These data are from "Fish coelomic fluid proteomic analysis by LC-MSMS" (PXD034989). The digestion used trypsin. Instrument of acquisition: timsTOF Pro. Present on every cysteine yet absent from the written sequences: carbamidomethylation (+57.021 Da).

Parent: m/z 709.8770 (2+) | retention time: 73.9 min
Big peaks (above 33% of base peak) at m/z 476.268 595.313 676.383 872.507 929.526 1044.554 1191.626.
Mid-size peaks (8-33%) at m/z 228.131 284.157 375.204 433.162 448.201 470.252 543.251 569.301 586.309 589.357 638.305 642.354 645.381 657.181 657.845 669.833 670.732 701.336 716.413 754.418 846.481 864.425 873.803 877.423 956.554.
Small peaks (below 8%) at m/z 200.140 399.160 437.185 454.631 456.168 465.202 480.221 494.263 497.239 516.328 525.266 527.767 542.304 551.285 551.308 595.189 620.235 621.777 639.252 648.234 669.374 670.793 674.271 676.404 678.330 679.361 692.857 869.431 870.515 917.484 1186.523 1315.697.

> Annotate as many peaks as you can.
476.268 y4+ | 589.357 y5+ +I | 676.383 y6+ +S | 872.507 y8+ +PV | 929.526 y9+ +G | 1044.554 y10+ +D | 1191.626 y11+ +F | 228.131 b2+ +NI | 375.204 b3+ +F | 200.140 a2+ | 284.157 internal-PVS

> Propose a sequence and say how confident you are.
NIFDGPVSISEIK (very strong, 99%)

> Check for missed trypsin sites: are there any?
Zero.